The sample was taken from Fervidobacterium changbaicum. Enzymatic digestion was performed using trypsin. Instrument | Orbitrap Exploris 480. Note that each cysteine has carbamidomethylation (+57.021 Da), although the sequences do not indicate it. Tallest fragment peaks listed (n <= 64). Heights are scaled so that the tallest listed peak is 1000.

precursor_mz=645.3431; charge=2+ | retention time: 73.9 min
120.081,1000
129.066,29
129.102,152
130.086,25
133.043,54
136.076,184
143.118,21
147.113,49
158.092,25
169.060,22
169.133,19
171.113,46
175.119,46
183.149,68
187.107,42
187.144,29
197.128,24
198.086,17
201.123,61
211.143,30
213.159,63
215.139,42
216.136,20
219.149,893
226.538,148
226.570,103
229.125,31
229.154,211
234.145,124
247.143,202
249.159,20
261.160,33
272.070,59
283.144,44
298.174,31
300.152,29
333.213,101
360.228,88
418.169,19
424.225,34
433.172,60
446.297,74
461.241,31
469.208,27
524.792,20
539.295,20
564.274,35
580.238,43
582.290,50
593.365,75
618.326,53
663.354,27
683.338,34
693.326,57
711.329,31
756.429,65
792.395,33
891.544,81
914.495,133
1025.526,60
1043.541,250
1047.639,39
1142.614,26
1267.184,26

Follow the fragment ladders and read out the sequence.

Since the precursor at m/z 645.3431 has charge 2+, its neutral mass is 1288.672 Da.

Start at 19.018 (water plus a proton) and follow the y series from the C-terminus:
y1 147.113: +128.095 = K
y2 234.145: +87.032 = S
y3 333.213: +99.068 = V
y4 446.297: +113.084 = L/I
y5 593.365: +147.068 = F
y6 756.429: +163.064 = Y
y8 914.495: +158.066 = a mass that would fit A + S, or G + T
y9 1043.541: +129.046 = E
y10 1142.614: +99.073 = V
From the last y ion up to MH+: 147.06 = F

These steps get as far as FVE[158.066 Da]YFLVSK, leaving the gaps open. L = Leu or Ile.

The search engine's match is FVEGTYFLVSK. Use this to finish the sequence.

The gap of 158.066 is GT, calculated 158.069.
The peptide's calculated mass is 1288.670 Da.

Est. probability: 99%
Explained peaks:
* 147.113 = y1
* 234.145 = y2
* 333.213 = y3
* 446.297 = y4
* 593.365 = y5
* 756.429 = y6
* 914.495 = y8
* 1043.541 = y9
* 1142.614 = y10
* 247.143 = b2
* 129.102 = y1-H2O
* 130.086 = y1-NH3
* 216.136 = y2-H2O
* 1025.526 = y9-H2O
* 219.149 = a2
* 187.107 = internal VS
* 213.159 = internal LV
* 261.160 = internal FL
* 360.228 = internal FLV
* 424.225 = internal YFL
* 469.208 = internal GTYF
* 120.081 = immonium F
* 136.076 = immonium Y